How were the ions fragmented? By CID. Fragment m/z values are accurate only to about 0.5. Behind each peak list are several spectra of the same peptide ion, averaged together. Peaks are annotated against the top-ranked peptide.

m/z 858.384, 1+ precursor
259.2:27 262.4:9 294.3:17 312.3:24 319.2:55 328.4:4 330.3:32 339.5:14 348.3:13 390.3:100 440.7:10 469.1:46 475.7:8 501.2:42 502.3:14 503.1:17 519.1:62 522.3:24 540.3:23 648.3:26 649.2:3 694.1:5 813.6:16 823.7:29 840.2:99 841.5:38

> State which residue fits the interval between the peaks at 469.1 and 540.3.
The residue matching the gap of 71.2 is alanine (A), residue mass 71.0.

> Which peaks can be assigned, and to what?
312.3 (a3) | 319.2 (y3) | 390.3 (y4) | 469.1 (b4) | 501.2 (y5-H2O) | 502.3 (y5-H2O isotope) | 519.1 (y5) | 522.3 (b5-H2O) | 540.3 (b5) | 648.3 (y6) | 649.2 (y6 isotope)

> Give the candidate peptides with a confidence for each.
1. Q[-17.0265]VEEAGDK (confidence 0.99)

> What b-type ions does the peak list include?
b4 and b5.

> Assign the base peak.
m/z 390.3 is y4: the last 4 residues (AGDK), charge 1+.

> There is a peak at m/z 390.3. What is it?
m/z 390.3 corresponds to y4, i.e. the last 4 residues (AGDK), charge 1+.

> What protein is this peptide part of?
Chaperone protein DnaK (dnaK, P0A6Y8), residues 549 to 556.